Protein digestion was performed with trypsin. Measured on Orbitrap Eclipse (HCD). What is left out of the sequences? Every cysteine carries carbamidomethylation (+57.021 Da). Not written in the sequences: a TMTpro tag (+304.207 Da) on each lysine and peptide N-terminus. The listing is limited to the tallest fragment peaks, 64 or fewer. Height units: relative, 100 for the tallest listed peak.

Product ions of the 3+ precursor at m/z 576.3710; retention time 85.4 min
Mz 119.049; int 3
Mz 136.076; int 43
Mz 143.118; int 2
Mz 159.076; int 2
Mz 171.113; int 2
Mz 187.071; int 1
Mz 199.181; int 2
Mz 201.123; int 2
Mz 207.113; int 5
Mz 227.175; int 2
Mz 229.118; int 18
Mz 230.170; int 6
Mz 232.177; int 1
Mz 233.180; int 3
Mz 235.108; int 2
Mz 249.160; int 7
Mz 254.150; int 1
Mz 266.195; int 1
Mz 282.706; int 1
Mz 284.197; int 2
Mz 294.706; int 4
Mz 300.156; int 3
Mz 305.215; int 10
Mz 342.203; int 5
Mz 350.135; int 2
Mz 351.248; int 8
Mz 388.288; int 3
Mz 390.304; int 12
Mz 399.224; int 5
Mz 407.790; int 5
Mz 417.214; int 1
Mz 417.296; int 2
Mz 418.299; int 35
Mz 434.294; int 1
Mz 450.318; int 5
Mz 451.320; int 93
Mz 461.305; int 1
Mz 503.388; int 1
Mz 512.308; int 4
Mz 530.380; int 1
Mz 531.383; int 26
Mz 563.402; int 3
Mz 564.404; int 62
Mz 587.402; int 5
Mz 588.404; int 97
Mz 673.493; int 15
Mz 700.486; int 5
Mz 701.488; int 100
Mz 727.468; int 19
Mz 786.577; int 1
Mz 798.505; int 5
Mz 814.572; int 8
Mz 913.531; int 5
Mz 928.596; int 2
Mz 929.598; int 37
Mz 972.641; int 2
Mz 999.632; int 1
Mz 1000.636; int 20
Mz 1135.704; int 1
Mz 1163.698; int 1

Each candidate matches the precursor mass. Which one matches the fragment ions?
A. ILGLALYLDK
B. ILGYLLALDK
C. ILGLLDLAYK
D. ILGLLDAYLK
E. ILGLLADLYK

D. Matched b and y ions by option: 5 for A, 4 for B, 9 for C, 14 for D and 9 for E.

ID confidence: 99%
Fragment ions: 701.49 b4, 588.40 b3, 451.32 y1, 564.40 y2, 136.08 immonium Y, 929.60 b6, 418.30 b1, 531.38 b2, 1000.64 b7, 727.47 y3, 229.12 internal LD, 673.49 a4, 390.30 a1, 305.22 cleaved tag, 814.57 b5, 798.51 y4, 399.22 internal GLLD, 913.53 y5, 342.20 internal LLD, 207.11 internal AY-CO, 300.16 internal LDA, 143.12 internal LG-CO, 284.20 internal LGL, 159.08 internal DA-CO, 171.11 internal LG, 201.12 internal LD-CO, 972.64 a7, 235.11 internal AY, 350.14 internal DAY, 199.18 internal LL-CO, 227.18 internal LL, 1163.70 b8, 434.29 y1-NH3, 187.07 internal DA, 503.39 a2, 282.71 y2++, 1135.70 a8, 786.58 a5